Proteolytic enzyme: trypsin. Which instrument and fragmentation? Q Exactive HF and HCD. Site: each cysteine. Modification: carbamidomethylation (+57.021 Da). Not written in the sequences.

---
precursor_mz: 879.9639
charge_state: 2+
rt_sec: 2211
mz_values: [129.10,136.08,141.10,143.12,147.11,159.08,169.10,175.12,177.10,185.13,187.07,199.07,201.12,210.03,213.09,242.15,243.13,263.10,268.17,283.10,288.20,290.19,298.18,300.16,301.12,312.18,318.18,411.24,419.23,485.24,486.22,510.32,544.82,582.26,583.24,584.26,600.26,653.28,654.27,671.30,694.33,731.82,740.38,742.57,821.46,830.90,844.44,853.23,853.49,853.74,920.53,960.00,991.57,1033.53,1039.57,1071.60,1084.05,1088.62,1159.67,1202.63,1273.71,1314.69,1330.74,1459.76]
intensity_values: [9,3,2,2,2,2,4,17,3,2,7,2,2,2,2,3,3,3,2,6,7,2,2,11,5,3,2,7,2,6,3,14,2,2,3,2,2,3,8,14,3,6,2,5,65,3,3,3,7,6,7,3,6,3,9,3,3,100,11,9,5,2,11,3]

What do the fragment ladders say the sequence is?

In neutral form, the 2+ precursor at m/z 879.9639 has a mass of 1757.913 Da.

y series read C-terminus first; origin at water plus a proton (19.018):
y1 175.12: +156.10 = R
y2 312.18: +137.06 = H
y4 510.32: +198.14 = maybe V + V
y? 821.46: +311.14 = an unassigned stretch
y? 920.53: +99.07 = V
y? 991.57: +71.04 = A
y? 1088.62: +97.05 = P
y? 1159.67: +71.05 = A
y? 1273.71: +114.04 = N
y? 1330.74: +57.03 = G
Final y -> MH+: 428.18 = an unassigned stretch

b-ion series, N-terminus onward, starting at 1.007 (a proton):
b? 187.07: +186.06 = a gap consistent with W, or A + D, or E + G
b? 300.16: +113.09 = L/I
b? 486.22: +186.06 = a gap consistent with W, or A + D, or E + G
b? 600.26: +114.04 = N
b? 671.30: +71.04 = A

b 300.16 plus y 1330.74 differs from the neutral mass plus two protons by 129.03 = E

Reading, N- to C-terminus: <gap 186.06>LEGNAPAV<gap 311.14><gap 198.14>HR (unresolved stretches are given as masses). I and L are not distinguished.

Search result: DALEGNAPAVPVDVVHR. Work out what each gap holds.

186.06 Da is DA, whose residues add up to 186.064.
311.14 Da is PVD, whose residues add up to 311.148.
198.14 Da is VV, whose residues add up to 198.137.
Total: 1757.906 Da calculated, 1757.913 Da from the precursor.

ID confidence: 99%
Peaks accounted for: 141.10 is AP-CO internal, 159.08 is a2, 169.10 is AP internal, 175.12 is y1, 185.13 is AL internal, 187.07 is b2, 243.13 is LE internal, 268.17 is PAV internal, 283.10 is EGN-H2O internal, 300.16 is b3, 301.12 is EGN internal, 312.18 is y2, 486.22 is b5, 510.32 is y4, 544.82 is y10++, 582.26 is b6-H2O, 583.24 is b6-NH3, 600.26 is b6, 653.28 is b7-H2O, 654.27 is b7-NH3, 671.30 is b7, 821.46 is y7, 920.53 is y8, 991.57 is y9, 1071.60 is y10-NH3, 1088.62 is y10, 1159.67 is y11, 1273.71 is y12, 1330.74 is y13, 1459.76 is y14